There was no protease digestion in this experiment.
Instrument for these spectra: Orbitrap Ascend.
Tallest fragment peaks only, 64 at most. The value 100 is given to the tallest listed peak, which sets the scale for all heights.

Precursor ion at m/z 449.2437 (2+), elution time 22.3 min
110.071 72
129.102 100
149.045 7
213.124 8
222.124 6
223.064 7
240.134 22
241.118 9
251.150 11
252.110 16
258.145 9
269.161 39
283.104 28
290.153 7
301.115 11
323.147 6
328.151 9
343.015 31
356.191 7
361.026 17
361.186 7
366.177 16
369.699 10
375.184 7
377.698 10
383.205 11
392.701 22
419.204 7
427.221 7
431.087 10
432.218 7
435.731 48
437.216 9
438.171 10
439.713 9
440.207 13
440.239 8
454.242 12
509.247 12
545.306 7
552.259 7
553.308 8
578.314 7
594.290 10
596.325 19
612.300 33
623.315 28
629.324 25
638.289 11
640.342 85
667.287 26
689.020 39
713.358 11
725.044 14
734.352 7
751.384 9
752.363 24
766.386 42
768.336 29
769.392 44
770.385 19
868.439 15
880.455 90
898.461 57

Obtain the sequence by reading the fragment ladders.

Precursor m/z 449.2437 at 2+ works out to 896.473 Da neutral mass.

Series: y; read from: C-terminus; start: water plus a proton (19.018):
y2 269.161: +250.143 = a gap, perhaps H + L/I
y3 383.205: +114.044 = N
y4 454.242: +71.037 = A
y5 553.308: +99.066 = V
y6 640.342: +87.034 = S
y7 769.392: +129.050 = E
Last y ion to MH+: 128.09 = K

b ladder as read from the N-terminus, with a proton (1.007) as the base:
b2 258.145: +257.138 = a gap, perhaps E + K, or R + T
b ion 629.324: +371.179 = an unread stretch
b ion 766.386: +137.062 = H
Going from the last b ion to the whole peptide (MH+ minus water): 113.08 = L/I

The matched peptide is KESVANHL, calculated mass 896.472 Da. The masses do not tell L from I, so that choice is not read from the ladders.

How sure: 99%
Ion assignments: H immonium = 110.071; b2-H2O = 240.134; b2-NH3 = 241.118; y2-H2O = 251.150; b2 = 258.145; y2 = 269.161; internal-ANH = 323.147; b3-NH3 = 328.151; y3-NH3 = 366.177; b7-NH3^2+ = 375.184; y3 = 383.205; b4-NH3 = 427.221; y4-NH3 = 437.216; precursor-H2O^2+ = 440.239; y4 = 454.242; y5 = 553.308; b6-NH3 = 612.300; y6-NH3 = 623.315; b6 = 629.324; y6 = 640.342; y7-NH3 = 752.363; b7 = 766.386; y7 = 769.392